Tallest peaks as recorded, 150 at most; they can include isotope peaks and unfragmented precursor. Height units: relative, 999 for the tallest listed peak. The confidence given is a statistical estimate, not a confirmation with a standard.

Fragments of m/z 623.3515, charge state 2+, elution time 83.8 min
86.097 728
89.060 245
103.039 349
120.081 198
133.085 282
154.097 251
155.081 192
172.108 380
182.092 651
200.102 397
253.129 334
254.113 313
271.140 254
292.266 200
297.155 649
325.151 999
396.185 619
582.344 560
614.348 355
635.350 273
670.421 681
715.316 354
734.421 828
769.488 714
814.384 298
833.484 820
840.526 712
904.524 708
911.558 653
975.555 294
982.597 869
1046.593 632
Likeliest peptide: QAAAAVVM[+15.9949]TLVR
Estimated probability: 99%
Elemental formula: C53H96N16O16S
Calculated mass: 1244.6911 Da
Explained intensity: 77%
Bonds covered: 6 of 11
Observed mass: 1244.688 Da
Residues whose order the peaks leave open: Q1-A2, M8-R12
What each peak is: 86.10 L/I immonium | 172.11 a2 | 182.09 b2-H2O | 200.10 b2 | 253.13 b3-H2O | 254.11 b3-NH3 | 271.14 b3 | 325.15 b4-NH3 | 396.19 b5-NH3 | 614.35 precursor-H2O++ | 635.35 y5 | 670.42 y6-CH4SO | 734.42 y6 | 769.49 y7-CH4SO | 833.48 y7 | 840.53 y8-CH4SO | 904.52 y8 | 911.56 y9-CH4SO | 975.56 y9 | 982.60 y10-CH4SO | 1046.59 y10

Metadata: Organism(s): Chlamydomonas reinhardtii. Sample details: material: soluble secretome of mating gametes; extract: SDS-PAGE gel slice, tryptic digest. The sample was digested using trypsin. The instrument used was Orbitrap Fusion.